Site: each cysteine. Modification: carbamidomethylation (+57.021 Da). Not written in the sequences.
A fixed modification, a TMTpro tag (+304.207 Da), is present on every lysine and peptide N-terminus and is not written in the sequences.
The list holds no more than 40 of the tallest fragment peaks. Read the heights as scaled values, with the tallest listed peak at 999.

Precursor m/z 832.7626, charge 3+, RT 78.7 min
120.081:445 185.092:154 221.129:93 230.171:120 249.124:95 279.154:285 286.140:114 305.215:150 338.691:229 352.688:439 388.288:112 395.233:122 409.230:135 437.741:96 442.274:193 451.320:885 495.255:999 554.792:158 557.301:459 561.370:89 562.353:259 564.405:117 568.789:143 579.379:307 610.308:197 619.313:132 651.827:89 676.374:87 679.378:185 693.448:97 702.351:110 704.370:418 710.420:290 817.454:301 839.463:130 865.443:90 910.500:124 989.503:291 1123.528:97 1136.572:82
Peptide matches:
1) HDFIGDFTTTFAEMQK (0.99)
Mods: only the fixed ones | Monoisotopic mass: 2495.2652 Da | Matched intensity: 81% | Cleavages seen: 13 of 15 | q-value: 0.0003 | Protein's organism: Rattus norvegicus | Measured neutral mass: 2495.266 Da
What each peak is: b6²⁺ at 495.255, y1 at 451.320, b2 at 557.301, immonium F at 120.081, b3²⁺ at 352.688, b3 at 704.370, y2 at 579.379, b4 at 817.454, b6 at 989.503, y3 at 710.420, b2²⁺ at 279.154, y2-NH3 at 562.353, b8-H2O²⁺ at 610.308, b1 at 442.274, intact tag at 305.215, b7²⁺ at 568.789, b4²⁺ at 409.230, b8²⁺ at 619.313, y4 at 839.463, y5 at 910.500, int IGD at 286.140, b5²⁺ at 437.741, int FT at 249.124, int FT-CO at 221.129, y2-H2O at 561.370, a3 at 676.374, b7 at 1136.572

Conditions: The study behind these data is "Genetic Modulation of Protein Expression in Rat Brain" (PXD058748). The sample comes from Rattus norvegicus. Experimental condition: material: whole brain. Proteins were digested with trypsin. The spectra come from Orbitrap Fusion, and fragmentation was by HCD.